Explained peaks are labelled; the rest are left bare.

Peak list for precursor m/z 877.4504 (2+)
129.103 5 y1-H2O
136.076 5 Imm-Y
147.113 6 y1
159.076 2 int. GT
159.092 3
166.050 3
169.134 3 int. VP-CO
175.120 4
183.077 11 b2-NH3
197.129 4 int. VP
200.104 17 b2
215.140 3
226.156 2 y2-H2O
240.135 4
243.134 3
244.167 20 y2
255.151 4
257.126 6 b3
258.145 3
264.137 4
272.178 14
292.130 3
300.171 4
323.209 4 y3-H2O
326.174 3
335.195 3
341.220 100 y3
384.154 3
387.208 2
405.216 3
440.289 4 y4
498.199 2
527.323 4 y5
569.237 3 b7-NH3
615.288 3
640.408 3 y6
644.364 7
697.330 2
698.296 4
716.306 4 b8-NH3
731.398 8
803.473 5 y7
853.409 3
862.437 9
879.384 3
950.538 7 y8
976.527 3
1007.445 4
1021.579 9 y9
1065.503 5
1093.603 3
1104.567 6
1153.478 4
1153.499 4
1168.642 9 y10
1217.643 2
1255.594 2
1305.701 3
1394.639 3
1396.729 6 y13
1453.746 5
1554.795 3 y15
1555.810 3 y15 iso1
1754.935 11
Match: AQGTGGNFAFYLSVPPK, 99%
Mods: none | Chemical formula: C82H120N20O23 | Monoisotopic mass: 1752.8835 Da | Precursor error: +1.6 ppm | Intensity explained: 60% | Bond coverage: 13 of 16 | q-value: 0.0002 | Protein: Glucose-6-phosphate 1-dehydrogenase (zwf, A0ABY3ZA83) | Position in protein: 124-140 | Observed mass: 1752.886 Da | Residues the ladder does not order: A1-Q2, G5-N7

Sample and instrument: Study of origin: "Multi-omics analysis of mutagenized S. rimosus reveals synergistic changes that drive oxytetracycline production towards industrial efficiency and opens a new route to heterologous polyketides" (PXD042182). organism=Streptomyces rimosus subsp. rimosus. Recorded for this sample: material: cells. The digestion used trypsin. What were the spectra measured on? Q Exactive HF. The peak lists were processed by MaxQuant, which moves fragments of known charge to their 1+ m/z.